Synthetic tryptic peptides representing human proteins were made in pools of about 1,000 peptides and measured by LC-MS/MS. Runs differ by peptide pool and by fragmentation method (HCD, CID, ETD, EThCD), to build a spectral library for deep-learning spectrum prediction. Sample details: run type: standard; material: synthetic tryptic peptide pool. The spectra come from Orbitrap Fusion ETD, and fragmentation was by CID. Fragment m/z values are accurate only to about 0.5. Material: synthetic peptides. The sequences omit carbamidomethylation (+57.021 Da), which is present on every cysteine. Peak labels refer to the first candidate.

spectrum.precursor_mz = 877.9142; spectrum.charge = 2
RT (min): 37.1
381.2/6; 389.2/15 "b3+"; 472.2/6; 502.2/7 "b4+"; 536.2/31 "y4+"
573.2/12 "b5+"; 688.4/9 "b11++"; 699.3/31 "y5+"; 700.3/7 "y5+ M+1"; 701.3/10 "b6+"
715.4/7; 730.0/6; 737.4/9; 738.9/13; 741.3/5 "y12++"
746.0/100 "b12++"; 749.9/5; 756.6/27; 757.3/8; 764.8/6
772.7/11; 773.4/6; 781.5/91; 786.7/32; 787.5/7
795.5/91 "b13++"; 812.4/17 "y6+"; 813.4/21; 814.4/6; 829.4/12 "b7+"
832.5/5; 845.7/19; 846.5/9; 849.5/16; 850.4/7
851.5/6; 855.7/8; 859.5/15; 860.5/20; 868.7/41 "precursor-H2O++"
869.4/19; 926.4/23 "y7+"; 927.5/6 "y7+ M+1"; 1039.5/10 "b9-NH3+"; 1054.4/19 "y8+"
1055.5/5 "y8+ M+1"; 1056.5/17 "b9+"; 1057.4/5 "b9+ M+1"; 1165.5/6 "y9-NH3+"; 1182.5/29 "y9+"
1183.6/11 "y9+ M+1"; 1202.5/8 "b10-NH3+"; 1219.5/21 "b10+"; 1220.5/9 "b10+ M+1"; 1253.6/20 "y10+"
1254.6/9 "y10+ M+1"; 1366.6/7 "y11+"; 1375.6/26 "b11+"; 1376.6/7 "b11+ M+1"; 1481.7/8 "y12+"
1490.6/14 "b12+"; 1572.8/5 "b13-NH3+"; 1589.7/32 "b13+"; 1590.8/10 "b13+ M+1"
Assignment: CLDLAQQNLYRDVM[+15.9949] - high, 99%
Formula: C73H119N21O25S2 | Calculated monoisotopic mass: 1753.8127 Da | Backbone bonds with an ion: 12 of 13 | Observed mass: 1753.814 Da | Order not shown by the fragments: C1-L2